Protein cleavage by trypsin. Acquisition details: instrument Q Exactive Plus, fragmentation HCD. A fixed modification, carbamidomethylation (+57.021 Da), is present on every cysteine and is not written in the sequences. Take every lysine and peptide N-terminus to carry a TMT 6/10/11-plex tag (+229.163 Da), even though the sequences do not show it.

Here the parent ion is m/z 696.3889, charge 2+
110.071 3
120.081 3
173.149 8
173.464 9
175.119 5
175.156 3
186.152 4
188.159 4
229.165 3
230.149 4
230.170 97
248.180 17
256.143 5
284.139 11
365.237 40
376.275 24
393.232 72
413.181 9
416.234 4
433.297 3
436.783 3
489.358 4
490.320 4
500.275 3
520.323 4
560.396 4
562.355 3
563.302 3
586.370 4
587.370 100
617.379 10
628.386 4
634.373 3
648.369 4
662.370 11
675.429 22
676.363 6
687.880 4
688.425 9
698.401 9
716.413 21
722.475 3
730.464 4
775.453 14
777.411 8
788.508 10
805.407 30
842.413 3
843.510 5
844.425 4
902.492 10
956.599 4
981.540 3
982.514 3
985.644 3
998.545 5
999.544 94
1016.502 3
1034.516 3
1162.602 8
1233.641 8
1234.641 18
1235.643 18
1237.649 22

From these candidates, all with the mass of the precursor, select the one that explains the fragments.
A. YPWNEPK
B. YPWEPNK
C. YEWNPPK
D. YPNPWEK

Answer B: YPWEPNK.

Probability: 99%
Matched peaks: y1 376.275 | y2 490.320 | y3 587.370 | y4 716.413 | y5 902.492 | y6 999.544 | y6²⁺ 500.275 | b1 393.232 | b3 676.363 | b4 805.407 | b6 1016.502 | y4-H2O 698.401 | y6-H2O 981.540 | y6-NH3 982.514 | a1 365.237 | a3 648.369 | a4 777.411 | prec-NH3²⁺ 687.880 | PW-CO internal 256.143 | PW internal 284.139 | PWE internal 413.181 | whole tag 230.170